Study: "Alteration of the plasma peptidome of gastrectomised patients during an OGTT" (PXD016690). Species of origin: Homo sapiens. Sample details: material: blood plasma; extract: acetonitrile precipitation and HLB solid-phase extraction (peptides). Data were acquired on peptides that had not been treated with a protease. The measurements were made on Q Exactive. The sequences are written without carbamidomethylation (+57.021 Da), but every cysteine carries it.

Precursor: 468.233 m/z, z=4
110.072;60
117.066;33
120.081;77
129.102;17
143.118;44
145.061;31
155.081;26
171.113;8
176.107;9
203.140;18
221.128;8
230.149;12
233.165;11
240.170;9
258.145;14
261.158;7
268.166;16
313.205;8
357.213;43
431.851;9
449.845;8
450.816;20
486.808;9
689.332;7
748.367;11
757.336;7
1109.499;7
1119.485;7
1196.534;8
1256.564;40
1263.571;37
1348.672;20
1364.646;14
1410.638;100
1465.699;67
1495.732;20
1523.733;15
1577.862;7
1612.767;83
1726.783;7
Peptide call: SGIFTNTKESSSHHPGIA
Estimated confidence: strong
Alternatives: none
Modified residues: none
Formula: C80H124N24O28
Intensity explained: 59%
From protein: Fibrinogen alpha chain (FGA, P02671)
Ion assignments:
110.072 → imm. H
117.066 → a2
120.081 → imm. F
143.118 → GI-CO internal
145.061 → b2
155.081 → PG internal
171.113 → GI internal
203.140 → y2
230.149 → a3
233.165 → IF-CO internal
258.145 → b3
261.158 → IF internal
268.166 → PGI internal
357.213 → y4
1364.646 → y13
1465.699 → y14
1612.767 → y15